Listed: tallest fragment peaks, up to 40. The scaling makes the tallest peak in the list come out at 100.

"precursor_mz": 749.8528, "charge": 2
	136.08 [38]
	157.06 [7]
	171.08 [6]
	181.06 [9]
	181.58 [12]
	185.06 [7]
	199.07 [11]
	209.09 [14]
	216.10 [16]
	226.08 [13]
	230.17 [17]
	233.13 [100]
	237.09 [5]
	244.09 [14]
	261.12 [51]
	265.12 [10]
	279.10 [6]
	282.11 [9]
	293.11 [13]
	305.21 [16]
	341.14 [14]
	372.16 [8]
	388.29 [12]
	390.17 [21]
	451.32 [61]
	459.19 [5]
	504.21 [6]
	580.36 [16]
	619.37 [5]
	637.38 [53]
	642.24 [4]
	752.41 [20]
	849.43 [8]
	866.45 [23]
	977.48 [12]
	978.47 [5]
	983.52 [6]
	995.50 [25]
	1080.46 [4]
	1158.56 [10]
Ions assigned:
233.13: int(PY-CO)
451.32: y1
637.38: y3
261.12: int(PY)
136.08: imm(Y)
995.50: y6
866.45: y5
390.17: int(EPY)
752.41: y4
305.21: whole tag
216.10: a2
580.36: y2
244.09: b2
341.14: b3
226.08: b2-H2O
293.11: int(YE)
977.48: y6-H2O
265.12: int(YE-CO)
1158.56: y7
372.16: int(EPY-H2O)
849.43: y5-NH3
504.21: b4
619.37: y3-H2O
978.47: y6-NH3
Proposed sequence: NEPYENDGEK[TMTpro]
Assignment confidence: 99%
Elemental formula: C57[13C]7H96N14[15N]2O25; Theoretical neutral mass: 1497.6908 Da; Precursor mass error: +0.2 ppm; Explained intensity: 81%; Precursor neutral mass: 1497.691 Da

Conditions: The specimen is from Mus musculus. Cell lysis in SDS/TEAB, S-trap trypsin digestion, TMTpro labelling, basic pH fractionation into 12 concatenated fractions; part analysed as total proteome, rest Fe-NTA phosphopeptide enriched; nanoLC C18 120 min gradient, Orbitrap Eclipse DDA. Sample conditions: material: chondrocytes; extract: total protein (unenriched); fraction: 10. Digestion enzyme: trypsin.